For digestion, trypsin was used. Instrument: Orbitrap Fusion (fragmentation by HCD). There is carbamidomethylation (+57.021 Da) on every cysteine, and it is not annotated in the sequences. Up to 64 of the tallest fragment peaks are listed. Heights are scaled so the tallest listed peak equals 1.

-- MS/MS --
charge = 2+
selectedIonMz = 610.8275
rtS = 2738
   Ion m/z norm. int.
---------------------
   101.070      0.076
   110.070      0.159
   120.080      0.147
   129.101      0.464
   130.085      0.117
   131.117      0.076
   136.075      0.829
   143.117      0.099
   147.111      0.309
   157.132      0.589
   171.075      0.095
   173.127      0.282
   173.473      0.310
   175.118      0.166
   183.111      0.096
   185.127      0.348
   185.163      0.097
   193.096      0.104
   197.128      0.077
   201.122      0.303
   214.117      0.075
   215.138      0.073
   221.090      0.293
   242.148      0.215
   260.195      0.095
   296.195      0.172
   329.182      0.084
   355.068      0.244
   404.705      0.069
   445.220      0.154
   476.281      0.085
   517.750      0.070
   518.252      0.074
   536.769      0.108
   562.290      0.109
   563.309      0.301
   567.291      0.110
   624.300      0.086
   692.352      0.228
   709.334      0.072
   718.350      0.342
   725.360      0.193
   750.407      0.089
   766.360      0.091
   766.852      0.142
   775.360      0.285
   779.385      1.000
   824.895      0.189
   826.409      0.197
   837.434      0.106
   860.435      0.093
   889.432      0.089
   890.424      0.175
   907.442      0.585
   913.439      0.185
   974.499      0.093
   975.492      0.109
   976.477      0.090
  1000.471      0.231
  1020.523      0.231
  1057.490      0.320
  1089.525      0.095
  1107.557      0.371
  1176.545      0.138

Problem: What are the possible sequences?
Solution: ISLQSESSTLR
Confidence in the match: very high

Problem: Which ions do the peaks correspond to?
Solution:
101.070 → imm(Q)
173.127 → a2
175.118 → y1
183.111 → b2-H2O
201.122 → b2
296.195 → b3-H2O
329.182 → internal SLQ
445.220 → y8-H2O++
476.281 → y4
563.309 → y5
692.352 → y6
779.385 → y7
889.432 → y8-H2O
890.424 → y8-NH3
907.442 → y8
1020.523 → y9
1107.557 → y10